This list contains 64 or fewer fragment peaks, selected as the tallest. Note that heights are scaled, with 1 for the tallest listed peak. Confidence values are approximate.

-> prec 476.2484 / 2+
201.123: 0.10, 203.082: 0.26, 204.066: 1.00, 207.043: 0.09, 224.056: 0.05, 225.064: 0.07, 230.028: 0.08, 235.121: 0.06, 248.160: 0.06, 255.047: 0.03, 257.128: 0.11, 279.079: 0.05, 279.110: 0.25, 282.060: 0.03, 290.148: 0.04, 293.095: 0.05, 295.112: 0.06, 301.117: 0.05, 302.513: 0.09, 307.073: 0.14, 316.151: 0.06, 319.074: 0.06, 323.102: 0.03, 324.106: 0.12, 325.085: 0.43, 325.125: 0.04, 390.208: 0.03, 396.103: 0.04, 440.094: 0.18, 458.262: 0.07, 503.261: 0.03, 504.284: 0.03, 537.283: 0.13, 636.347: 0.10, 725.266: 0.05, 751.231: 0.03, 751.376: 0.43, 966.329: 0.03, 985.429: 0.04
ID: SIDVFNTR
How sure: very strong
Close rivals: nothing close
Modified residues: none
Calculated monoisotopic mass: 950.4821 Da
Error: +0.1 ppm
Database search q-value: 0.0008
Protein match: Protogenin (PRTG, Q2VWP7)
Protein positions: 275-282
Organism: Homo sapiens
Precursor neutral mass: 950.482 Da
Residues whose order the peaks leave open: S1-I2, N6-R8
Peak labels: {"y6": 751.38, "y4": 537.28, "b2": 201.12, "y5": 636.35, "b3": 316.15, "y3": 390.21}

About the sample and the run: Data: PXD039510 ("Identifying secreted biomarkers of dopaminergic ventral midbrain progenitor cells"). Origin (species): Homo sapiens. Day 17 low-protein (0.2% N2) culture supernatant: urea denaturation, DTT/IAA, ethanol precipitation, trypsin digestion, iRT peptides; vesicles enriched by ultracentrifugation. Label-free DDA/DIA on Q Exactive HF-X. Recorded for this sample: method: label-free LC-MS/MS, Q Exactive HF-X. Protease: trypsin. Fragmentation: HCD.